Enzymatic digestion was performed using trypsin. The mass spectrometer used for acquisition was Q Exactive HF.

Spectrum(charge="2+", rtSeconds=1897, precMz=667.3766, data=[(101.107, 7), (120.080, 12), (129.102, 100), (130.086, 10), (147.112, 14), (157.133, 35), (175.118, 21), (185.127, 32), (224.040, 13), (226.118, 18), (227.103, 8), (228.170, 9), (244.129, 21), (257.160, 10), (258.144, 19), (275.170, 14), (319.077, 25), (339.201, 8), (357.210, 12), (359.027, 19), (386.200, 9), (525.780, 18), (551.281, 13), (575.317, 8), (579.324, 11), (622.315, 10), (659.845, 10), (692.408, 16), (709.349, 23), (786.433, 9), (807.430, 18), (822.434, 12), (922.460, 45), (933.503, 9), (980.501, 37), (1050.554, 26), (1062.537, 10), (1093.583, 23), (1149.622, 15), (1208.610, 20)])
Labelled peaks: 922.460 -> y7, 157.133 -> a2, 185.127 -> b2, 1050.554 -> y8, 175.118 -> y1, 807.430 -> y6, 525.780 -> y8++, 692.408 -> y5, 1149.622 -> y9, 579.324 -> y4, 575.317 -> y9++, 101.107 -> imm. K
Peptide: AIVKDDIYQIR
Probability correct: 99%
Molecular formula: C60H100N16O18; Calculated mass: 1332.7402 Da; Precursor mass error: -1.1 ppm; Share of listed intensity explained: 34%; Order taken from the database: A1-I2, Y8-I10